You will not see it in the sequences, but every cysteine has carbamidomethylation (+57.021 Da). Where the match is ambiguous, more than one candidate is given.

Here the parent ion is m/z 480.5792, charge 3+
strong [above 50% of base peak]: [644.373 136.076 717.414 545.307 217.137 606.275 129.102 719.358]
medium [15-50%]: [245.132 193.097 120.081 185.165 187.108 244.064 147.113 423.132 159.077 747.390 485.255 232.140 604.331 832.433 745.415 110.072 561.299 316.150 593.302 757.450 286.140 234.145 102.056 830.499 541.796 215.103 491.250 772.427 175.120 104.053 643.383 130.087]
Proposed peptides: {"NNELHILDEQSK": "secure"}
Modifications: none
Formula: C60H98N18O23
Monoisotopic mass: 1438.7052 Da
Matched intensity: 25%
Protein's organism: Saccharomyces cerevisiae
Assigned peaks: 147.113 is y1 | 234.145 is y2 | 491.250 is y4 | 606.275 is y5 | 719.358 is y6 | 485.255 is y8^2 | 541.796 is y9^2 | 129.102 is y1-H2O | 130.087 is y1-NH3 | 102.056 is immonium E | 110.072 is immonium H

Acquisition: The material is from Saccharomyces cerevisiae. Experimental condition: treatment: anti-FLAG pull-down (bait Xrn1-FLAG); extract: SDS-PAGE in-gel tryptic digest. Protease for the digest: trypsin. MS2 spectra: HCD, acquired on Q Exactive.